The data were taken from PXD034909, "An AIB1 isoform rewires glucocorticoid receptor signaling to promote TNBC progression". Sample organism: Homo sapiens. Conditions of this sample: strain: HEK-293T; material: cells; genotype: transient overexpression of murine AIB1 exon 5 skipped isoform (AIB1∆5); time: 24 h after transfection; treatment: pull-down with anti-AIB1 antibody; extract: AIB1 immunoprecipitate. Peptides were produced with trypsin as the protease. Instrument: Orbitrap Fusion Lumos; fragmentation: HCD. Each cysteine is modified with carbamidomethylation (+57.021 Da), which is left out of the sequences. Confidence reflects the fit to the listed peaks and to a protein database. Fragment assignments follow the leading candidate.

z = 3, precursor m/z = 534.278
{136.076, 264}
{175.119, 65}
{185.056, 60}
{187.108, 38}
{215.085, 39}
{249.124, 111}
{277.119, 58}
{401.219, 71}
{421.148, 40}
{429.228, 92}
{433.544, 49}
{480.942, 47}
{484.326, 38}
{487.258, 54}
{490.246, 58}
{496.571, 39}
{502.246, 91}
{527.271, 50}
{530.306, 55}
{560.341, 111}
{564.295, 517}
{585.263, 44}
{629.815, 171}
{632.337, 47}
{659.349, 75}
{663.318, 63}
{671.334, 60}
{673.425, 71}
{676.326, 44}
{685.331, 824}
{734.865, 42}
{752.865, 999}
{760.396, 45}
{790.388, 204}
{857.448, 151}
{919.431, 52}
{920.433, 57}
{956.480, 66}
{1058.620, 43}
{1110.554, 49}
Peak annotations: {"560.34": "y5", "673.43": "y6", "1058.62": "y10"}
Putative peptide: DDPSQSANLLAEAK[+14.0157]K
ID confidence: 25%
Next best: RQDTRSPTSAPTQR, probability 20%; DDPSQSANLLAE[+14.0157]AKK, probability 10%; something unlisted, probability 45%
Precursor neutral mass: 1599.812 Da